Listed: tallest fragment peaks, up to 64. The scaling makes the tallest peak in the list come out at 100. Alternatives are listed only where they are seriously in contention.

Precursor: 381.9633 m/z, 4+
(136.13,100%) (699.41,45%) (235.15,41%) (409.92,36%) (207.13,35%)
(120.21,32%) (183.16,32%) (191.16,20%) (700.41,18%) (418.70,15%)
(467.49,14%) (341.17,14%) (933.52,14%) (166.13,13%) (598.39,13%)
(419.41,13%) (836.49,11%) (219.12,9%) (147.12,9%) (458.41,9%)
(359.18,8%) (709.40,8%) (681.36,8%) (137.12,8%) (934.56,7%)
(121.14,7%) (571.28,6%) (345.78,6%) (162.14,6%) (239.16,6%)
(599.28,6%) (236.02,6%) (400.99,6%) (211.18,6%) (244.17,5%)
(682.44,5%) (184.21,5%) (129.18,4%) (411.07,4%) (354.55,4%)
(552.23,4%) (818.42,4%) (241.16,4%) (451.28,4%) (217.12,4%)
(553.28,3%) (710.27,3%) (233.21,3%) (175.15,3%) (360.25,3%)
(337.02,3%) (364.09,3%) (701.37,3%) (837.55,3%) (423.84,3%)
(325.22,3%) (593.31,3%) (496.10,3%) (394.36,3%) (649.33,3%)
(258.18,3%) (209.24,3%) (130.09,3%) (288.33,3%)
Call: KVIAT(ph)NLNGIFVR
Match confidence: 80%
Could also be: something else [20%]
Neutral mass: 1523.824 Da
Labelled peaks:
imm. F	120.21
y(1)	175.15
b(4)^2	207.13
b(3)	341.17
b(4)-H2O	394.36
y(7)^2	409.92
b(8)-H3PO4^2	418.70
b(5)	593.31
y(11)^2	649.33
y(7)	818.42
b(8)-H3PO4	836.49
b(8)-H3PO4 isotope	837.55

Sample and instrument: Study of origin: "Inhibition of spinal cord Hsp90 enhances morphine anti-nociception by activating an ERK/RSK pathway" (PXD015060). The sample originates from Mus musculus. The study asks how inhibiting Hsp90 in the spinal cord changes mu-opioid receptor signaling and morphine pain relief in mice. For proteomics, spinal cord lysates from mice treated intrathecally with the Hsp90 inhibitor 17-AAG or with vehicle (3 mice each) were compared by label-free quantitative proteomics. Experimental condition: material: spinal cord lysate; extract: SDS-PAGE gel slice, in-gel trypsin digest. The measurements were made on Orbitrap Fusion Lumos. Low-resolution MS/MS; allow 0.5 m/z on fragment masses.